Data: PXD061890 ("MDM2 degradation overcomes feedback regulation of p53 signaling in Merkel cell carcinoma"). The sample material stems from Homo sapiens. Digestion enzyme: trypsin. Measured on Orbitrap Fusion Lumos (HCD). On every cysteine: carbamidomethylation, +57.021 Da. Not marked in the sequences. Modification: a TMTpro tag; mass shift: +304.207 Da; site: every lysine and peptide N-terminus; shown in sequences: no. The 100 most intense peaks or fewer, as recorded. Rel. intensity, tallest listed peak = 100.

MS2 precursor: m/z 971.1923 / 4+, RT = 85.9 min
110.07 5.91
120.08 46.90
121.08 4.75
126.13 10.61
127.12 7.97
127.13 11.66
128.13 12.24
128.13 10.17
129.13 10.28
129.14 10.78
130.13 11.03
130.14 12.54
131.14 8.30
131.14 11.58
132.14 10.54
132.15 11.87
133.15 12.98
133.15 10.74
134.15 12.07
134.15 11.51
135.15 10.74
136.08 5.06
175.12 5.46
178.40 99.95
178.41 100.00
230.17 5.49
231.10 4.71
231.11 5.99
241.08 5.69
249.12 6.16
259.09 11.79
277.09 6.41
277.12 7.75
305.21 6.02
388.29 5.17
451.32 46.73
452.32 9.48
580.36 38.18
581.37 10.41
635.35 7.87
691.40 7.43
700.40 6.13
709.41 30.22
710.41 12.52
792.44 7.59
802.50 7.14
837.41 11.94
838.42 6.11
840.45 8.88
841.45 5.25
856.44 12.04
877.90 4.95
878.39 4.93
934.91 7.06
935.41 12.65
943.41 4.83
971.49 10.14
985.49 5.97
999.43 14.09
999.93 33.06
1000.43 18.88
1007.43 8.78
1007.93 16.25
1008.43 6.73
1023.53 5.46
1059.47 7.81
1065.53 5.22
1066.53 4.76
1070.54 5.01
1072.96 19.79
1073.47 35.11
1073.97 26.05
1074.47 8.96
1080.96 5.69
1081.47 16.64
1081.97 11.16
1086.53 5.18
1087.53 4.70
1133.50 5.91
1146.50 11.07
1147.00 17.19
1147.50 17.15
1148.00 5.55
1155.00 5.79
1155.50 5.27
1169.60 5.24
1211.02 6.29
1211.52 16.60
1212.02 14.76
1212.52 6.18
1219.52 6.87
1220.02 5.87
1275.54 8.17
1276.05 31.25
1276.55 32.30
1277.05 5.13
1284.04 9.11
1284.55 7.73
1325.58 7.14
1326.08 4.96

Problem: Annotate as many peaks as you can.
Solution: 451.32 y(1) +K; 580.36 y(2) +E; 709.41 y(3) +E; 856.44 y(4) +M[+15.9949]; 985.49 y(5) +E; 1086.53 y(6) +T; 635.35 b(3) +CAV; 837.41 b(5) +SD; 1065.53 b(7) +VE; 934.91 b(13)(2+); 999.43 b(14)(2+) +E; 1072.96 b(15)(2+) +F; 1146.50 b(16)(2+) +F; 1211.02 b(17)(2+) +E; 1275.54 b(18)(2+) +E; 691.40 y(3)-18; 792.44 y(4)-64; 1169.60 y(7)-64; 110.07 imm. H; 120.08 imm. F; 136.08 imm. Y; 305.21 cleaved tag; 126.13 reporter; 127.12 reporter; 127.13 reporter; 128.13 reporter; 128.13 reporter; 129.13 reporter; 129.14 reporter; 130.13 reporter; 130.14 reporter; 131.14 reporter; 131.14 reporter; 132.14 reporter; 132.15 reporter; 133.15 reporter; 133.15 reporter; 134.15 reporter; 134.15 reporter; 135.15 reporter; 121.08 imm. F M+1; 452.32 y(1) M+1; 581.37 y(2) M+1; 710.41 y(3) M+1; 838.42 b(5) M+1; 935.41 b(13)(2+) M+1; 999.93 b(14)(2+) M+1; 1000.43 b(14)(2+) M+2; 1066.53 b(7) M+1; 1073.47 b(15)(2+) M+1; 1073.97 b(15)(2+) M+2; 1074.47 b(15)(2+) M+3; 1087.53 y(6) M+1; 1147.00 b(16)(2+) M+1; 1147.50 b(16)(2+) M+2; 1148.00 b(16)(2+) M+3; 1211.52 b(17)(2+) M+1; 1212.02 b(17)(2+) M+2; 1212.52 b(17)(2+) M+3

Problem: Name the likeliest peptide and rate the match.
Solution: CAVSDVEMQEHYDEFFEEVFTEM[+15.9949]EEK
Reliability: almost certain

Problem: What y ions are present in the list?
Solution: y1, y2, y3, y4, y5 and y6.

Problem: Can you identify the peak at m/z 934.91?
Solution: The peak at m/z 934.91 is assigned to b(13)(2+), which represents the first 13 residues (CAVSDVEMQEHYD), charge 2+.

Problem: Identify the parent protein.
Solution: Splicing factor U2AF 35 kDa subunit (U2AF1, Q01081), residues 67 to 92.

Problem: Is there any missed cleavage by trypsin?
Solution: No missed cleavages.